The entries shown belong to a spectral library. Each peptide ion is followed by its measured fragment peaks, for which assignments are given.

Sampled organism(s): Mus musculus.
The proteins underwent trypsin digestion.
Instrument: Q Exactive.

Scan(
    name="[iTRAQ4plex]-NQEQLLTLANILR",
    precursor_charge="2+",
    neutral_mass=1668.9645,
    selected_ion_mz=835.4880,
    ions=[
    (110.071,14),
    (120.081,18),
    (136.076,17),
    (145.108,39,"intact tag"),
    (158.093,10,"y1-NH3+"),
    (162.134,8),
    (175.119,86,"y1+"),
    (186.087,10,"int(AN)"),
    (199.180,9,"int(LL-CO)"),
    (200.139,8),
    (215.139,11,"int(LT)"),
    (227.175,8,"int(LL)"),
    (231.157,18,"a1+"),
    (243.108,8),
    (259.152,84,"b1+"),
    (271.176,24,"y2-NH3+"),
    (276.178,11),
    (288.203,14,"y2+"),
    (291.215,23),
    (299.171,21,"int(LAN)"),
    (310.212,13),
    (345.225,9),
    (359.216,21,"a2+"),
    (362.252,11),
    (369.140,9),
    (384.261,10,"y3-NH3+"),
    (387.211,47,"b2+"),
    (400.218,9,"int(TLAN)"),
    (401.286,8,"y3+"),
    (412.255,9,"int(LANI)"),
    (486.268,7),
    (488.259,26,"a3+"),
    (498.304,14,"y4-NH3+"),
    (499.224,9,"b3-NH3+"),
    (500.210,7),
    (513.303,12),
    (515.330,17,"y4+"),
    (516.254,65,"b3+"),
    (533.281,17),
    (586.367,26,"y5+"),
    (616.317,13,"a4+"),
    (627.285,14,"b4-NH3+"),
    (644.312,100,"b4+"),
    (699.451,28,"y6+"),
    (729.403,9,"a5+"),
    (757.397,51,"b5+"),
    (800.499,60,"y7+"),
    (826.979,10,"precursor-NH3++"),
    (870.481,18,"b6+"),
    (913.583,70,"y8+"),
    (953.517,25,"b7-H2O+"),
    (971.536,11,"b7+"),
    (1026.666,61,"y9+"),
    (1137.703,14,"y10-NH3+"),
    (1154.725,55,"y10+"),
    (1283.767,39,"y11+"),
    (1394.803,15,"y12-NH3+"),
    (1411.826,33,"y12+"),
    (1490.843,8),
    (1491.832,9),
    (1508.845,26),
    (1525.870,73),
    (1537.842,11),
    (1538.844,13)
]
)
Confidence: very high

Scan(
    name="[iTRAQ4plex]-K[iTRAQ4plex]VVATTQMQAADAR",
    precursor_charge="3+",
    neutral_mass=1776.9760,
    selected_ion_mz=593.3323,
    ions=[
    (101.071,9,"imm Q"),
    (104.053,12,"imm M"),
    (110.071,59),
    (136.076,22),
    (138.055,11),
    (144.106,10),
    (145.108,53,"intact tag"),
    (158.092,14,"y1-NH3+"),
    (163.118,33),
    (175.119,78,"y1+"),
    (199.181,9),
    (221.084,12),
    (232.142,10),
    (246.156,100,"y2+"),
    (264.160,9),
    (266.999,12),
    (267.109,18),
    (272.135,13),
    (278.175,16),
    (285.010,21),
    (289.162,14),
    (291.214,66),
    (294.227,16),
    (308.225,28,"b3++"),
    (335.197,12),
    (343.745,14,"b4++"),
    (355.069,37),
    (373.219,18),
    (378.246,14),
    (385.263,15,"b5-H2O++"),
    (388.267,10),
    (395.252,22),
    (428.273,15),
    (432.221,13,"y4+"),
    (435.788,11,"b6-H2O++"),
    (457.265,10),
    (462.249,16),
    (473.286,11),
    (499.814,10,"b7-H2O++"),
    (503.257,23,"y5+"),
    (506.276,11),
    (516.376,12,"b2+"),
    (529.347,75),
    (544.290,14),
    (555.627,10),
    (555.958,22),
    (558.308,13),
    (561.301,25),
    (561.633,50),
    (565.317,27),
    (567.639,11),
    (575.298,29),
    (598.331,16),
    (614.294,10,"y6-NH3+"),
    (615.444,20,"b3+"),
    (631.317,18,"y6+"),
    (686.481,11,"b4+"),
    (725.363,13),
    (742.364,12),
    (762.354,22,"y7+"),
    (769.518,10,"b5-H2O+"),
    (769.896,15),
    (784.410,17),
    (800.388,13)
]
)
Confidence: very high

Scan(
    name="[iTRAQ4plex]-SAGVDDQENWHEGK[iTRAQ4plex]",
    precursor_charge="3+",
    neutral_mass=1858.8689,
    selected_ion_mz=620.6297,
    ions=[
    (102.055,6,"imm E"),
    (110.071,52,"imm H"),
    (129.102,8,"int(GV-CO)"),
    (130.065,8),
    (131.081,5),
    (145.108,31,"intact tag"),
    (145.114,5),
    (157.097,5,"int(GV)"),
    (159.092,62,"imm W"),
    (163.118,9),
    (175.119,15),
    (200.092,8),
    (204.146,7,"a1+"),
    (216.098,11,"int(DQ-CO)"),
    (228.182,8),
    (231.061,9,"int(DD)"),
    (232.140,14,"b1+"),
    (241.082,5),
    (244.093,6,"int(DQ)"),
    (258.108,5,"int(QE)"),
    (267.109,10,"int(HE)"),
    (273.168,6),
    (291.215,48,"y1+"),
    (303.178,9,"b2+"),
    (307.672,37,"y4++"),
    (324.145,7,"int(WH)"),
    (348.236,100,"y2+"),
    (360.200,31,"b3+"),
    (362.253,5),
    (378.247,4),
    (388.266,5),
    (392.198,9,"y5-NH3++"),
    (392.261,11),
    (400.712,6,"y5++"),
    (431.273,12,"a4+"),
    (457.264,6),
    (459.268,67,"b4+"),
    (477.279,80,"y3+"),
    (487.263,5),
    (490.254,5),
    (501.279,4),
    (554.777,5),
    (563.779,6),
    (574.295,54,"b5+"),
    (577.773,5,"y8-NH3++"),
    (611.825,5),
    (614.338,63,"y4+"),
    (614.956,7,"precursor-NH3+++"),
    (665.392,5),
    (689.323,50,"b6+"),
    (706.348,12),
    (738.392,6),
    (800.423,13,"y5+"),
    (817.382,21,"b7+"),
    (836.412,5),
    (914.459,11,"y6+"),
    (918.431,7,"a8+"),
    (946.424,18,"b8+"),
    (966.505,8),
    (1060.467,24,"b9+"),
    (1077.533,4),
    (1094.553,6),
    (1095.559,10),
    (1096.547,7)
]
)
Confidence: very high